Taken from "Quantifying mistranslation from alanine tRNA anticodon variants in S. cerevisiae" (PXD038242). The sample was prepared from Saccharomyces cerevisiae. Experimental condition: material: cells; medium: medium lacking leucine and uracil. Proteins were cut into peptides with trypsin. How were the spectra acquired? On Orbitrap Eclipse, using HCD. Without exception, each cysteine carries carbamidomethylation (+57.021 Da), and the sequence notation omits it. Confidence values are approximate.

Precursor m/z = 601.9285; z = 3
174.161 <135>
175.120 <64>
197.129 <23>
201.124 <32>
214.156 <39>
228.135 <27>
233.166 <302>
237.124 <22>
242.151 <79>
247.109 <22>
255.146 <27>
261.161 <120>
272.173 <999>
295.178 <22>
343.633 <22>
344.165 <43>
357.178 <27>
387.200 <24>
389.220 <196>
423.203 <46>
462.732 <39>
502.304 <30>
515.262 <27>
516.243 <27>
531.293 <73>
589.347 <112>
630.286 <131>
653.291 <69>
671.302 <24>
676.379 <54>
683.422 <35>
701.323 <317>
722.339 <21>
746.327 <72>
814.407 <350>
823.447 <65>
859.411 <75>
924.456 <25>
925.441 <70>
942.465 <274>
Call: GK[Acetyl]CDNCGM[Oxidation]FSPK[Acetyl]FR
Confidence: long shot
Marked peaks:
174.161 <135> [n/a]
175.120 <64> [y(1)]
197.129 <23> [n/a]
201.124 <32> [n/a]
214.156 <39> [n/a]
228.135 <27> [b(2)]
233.166 <302> [n/a]
237.124 <22> [n/a]
242.151 <79> [n/a]
247.109 <22> [n/a]
255.146 <27> [n/a]
261.161 <120> [n/a]
272.173 <999> [n/a]
295.178 <22> [y(4)++]
343.633 <22> [n/a]
344.165 <43> [n/a]
357.178 <27> [n/a]
387.200 <24> [n/a]
389.220 <196> [n/a]
423.203 <46> [n/a]
462.732 <39> [n/a]
502.304 <30> [n/a]
515.262 <27> [n/a]
516.243 <27> [n/a]
531.293 <73> [n/a]
589.347 <112> [y(4)]
630.286 <131> [n/a]
653.291 <69> [n/a]
671.302 <24> [n/a]
676.379 <54> [y(5)]
683.422 <35> [n/a]
701.323 <317> [n/a]
722.339 <21> [n/a]
746.327 <72> [n/a]
814.407 <350> [n/a]
823.447 <65> [y(6)]
859.411 <75> [n/a]
924.456 <25> [n/a]
925.441 <70> [n/a]
942.465 <274> [n/a]